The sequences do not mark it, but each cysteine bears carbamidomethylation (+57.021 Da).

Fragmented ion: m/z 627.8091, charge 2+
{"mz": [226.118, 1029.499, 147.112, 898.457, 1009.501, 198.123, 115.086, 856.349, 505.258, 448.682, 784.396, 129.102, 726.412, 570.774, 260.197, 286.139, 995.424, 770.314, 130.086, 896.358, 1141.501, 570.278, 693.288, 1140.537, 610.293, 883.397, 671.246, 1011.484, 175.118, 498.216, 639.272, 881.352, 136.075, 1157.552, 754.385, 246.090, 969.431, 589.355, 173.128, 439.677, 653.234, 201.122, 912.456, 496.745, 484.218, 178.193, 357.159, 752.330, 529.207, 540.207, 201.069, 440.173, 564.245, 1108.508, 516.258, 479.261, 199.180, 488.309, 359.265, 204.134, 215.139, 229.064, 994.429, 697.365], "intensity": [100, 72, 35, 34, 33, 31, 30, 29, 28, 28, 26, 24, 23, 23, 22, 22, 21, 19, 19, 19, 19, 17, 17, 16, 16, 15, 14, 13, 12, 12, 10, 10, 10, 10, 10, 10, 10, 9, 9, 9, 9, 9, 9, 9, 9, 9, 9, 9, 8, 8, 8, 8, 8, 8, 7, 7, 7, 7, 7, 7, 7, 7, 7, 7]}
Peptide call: PQMGDHTEVLK
Confidence: firm, 99%
Precursor mass error: -3.0 ppm
Matched intensity: 54%
Protein's organism: Homo sapiens
Specificity: one end was not made by the enzyme
Annotation: 129.102 [y1-H2O] | 130.086 [y1-NH3] | 147.112 [y1] | 198.123 [a2] | 226.118 [b2] | 260.197 [y2] | 357.159 [b3] | 359.265 [y3] | 439.677 [b8-H2O++] | 440.173 [b8-NH3++] | 448.682 [b8++] | 488.309 [y4] | 498.216 [b9++] | 529.207 [b5] | 570.278 [y10-H2O++] | 570.774 [y10-NH3++] | 589.355 [y5] | 726.412 [y6] | 896.358 [b8] | 898.457 [y8] | 995.424 [b9] | 1011.484 [y9-H2O] | 1029.499 [y9] | 1108.508 [b10] | 1140.537 [y10-NH3] | 1157.552 [y10]

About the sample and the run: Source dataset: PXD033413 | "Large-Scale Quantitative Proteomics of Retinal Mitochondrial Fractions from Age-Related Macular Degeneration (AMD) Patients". Sample species: Homo sapiens. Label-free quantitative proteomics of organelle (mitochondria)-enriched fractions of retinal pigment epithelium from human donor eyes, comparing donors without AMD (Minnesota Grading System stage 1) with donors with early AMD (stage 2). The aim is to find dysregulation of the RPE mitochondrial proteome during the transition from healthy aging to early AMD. Recorded for this sample: material: retinal pigment epithelium, organelle-enriched fraction; clinical group: early AMD (Minnesota Grading System stage 2). Peptides were generated by digestion with trypsin. MS instrument: Orbitrap Fusion Lumos.